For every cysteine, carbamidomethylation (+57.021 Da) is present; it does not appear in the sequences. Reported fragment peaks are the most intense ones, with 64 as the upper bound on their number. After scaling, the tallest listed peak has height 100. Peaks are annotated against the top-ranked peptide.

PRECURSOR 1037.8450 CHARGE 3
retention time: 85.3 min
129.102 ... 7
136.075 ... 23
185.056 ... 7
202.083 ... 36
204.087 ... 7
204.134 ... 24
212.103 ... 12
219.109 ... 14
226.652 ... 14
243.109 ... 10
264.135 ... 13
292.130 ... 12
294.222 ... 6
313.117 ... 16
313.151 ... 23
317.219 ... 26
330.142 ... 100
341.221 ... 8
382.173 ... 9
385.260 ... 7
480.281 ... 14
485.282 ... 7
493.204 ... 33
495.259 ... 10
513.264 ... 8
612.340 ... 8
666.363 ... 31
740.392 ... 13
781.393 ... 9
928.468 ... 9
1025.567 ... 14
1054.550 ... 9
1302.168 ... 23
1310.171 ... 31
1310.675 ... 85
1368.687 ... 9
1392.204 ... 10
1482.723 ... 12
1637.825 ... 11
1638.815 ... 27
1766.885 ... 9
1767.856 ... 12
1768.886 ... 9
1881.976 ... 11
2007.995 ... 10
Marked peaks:
204.13 y2 +GK
317.22 y3 +L
480.28 y4 +Y
666.36 y5 +W
781.39 y6 +D
1637.83 y14
2008.00 y17 +QIE
1310.17 y23++
202.08 b2 +SN
330.14 b3 +Q
493.20 b4 +Y
129.10 y1-H2O
185.06 b2-NH3
313.12 b3-NH3
212.10 PN internal
243.11 NQ internal
264.14 QY-CO internal
292.13 QY internal
313.15 PNT internal
341.22 LVQ internal
513.26 PNTSL internal
612.34 PNTSLV internal
136.08 Y immonium
1310.68 y23++ M+1
Interpretation: SNQYPNTSLVQIEGVNTKEEVDWYLGK
Posterior probability: 0.90
Chemical formula: C138H211N35O47
Calculated monoisotopic mass: 3110.5197 Da
Mass error: -2.1 ppm
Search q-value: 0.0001
Observed mass: 3110.513 Da

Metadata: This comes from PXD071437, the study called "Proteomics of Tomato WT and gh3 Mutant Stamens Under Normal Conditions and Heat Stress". Sampled organism(s): Solanum lycopersicum. The sample: strain: Micro-Tom; material: stamens from 10 mm floral buds. Digestion enzyme: trypsin. Which instrument? Q Exactive.